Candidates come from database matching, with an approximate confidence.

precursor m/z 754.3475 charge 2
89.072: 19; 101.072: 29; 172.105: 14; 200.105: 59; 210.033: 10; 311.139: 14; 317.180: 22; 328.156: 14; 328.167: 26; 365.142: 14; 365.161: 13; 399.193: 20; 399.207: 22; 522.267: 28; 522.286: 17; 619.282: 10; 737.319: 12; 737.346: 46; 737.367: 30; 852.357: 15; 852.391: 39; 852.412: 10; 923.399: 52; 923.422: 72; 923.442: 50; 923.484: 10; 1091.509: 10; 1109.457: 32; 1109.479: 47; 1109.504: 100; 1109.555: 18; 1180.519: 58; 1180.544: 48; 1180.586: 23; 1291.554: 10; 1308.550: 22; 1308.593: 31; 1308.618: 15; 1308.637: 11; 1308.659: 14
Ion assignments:
* 522.267 = y4
* 737.367 = y6
* 852.391 = y7
* 923.422 = y8
* 1109.504 = y9
* 1180.544 = y10
* 1308.593 = y11
* 200.105 = b2
* 328.167 = b3
* 399.193 = b4
* 619.282 = y5-NH3
* 1091.509 = y9-H2O
* 1291.554 = y11-NH3
* 311.139 = b3-NH3
* 172.105 = a2
* 101.072 = Q immonium
Proposed peptide: AQQAWADTNPYSR (confidence 99%)
PTMs: none; Calculated mass: 1506.6852 Da; Precursor error: -3.1 ppm; Backbone bonds with an ion: 7 of 12; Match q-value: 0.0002; Precursor neutral mass: 1506.680 Da

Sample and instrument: The analysed material came from Streptomyces globisporus. Recorded for this sample: material: mycelium; setting: rhizosphere isolate of wild medicinal plants; medium: ISP-4 broth; time: 3 days growth; extract: intracellular proteins, tryptic digest. The digest was prepared with trypsin. Instrument | TripleTOF 5600.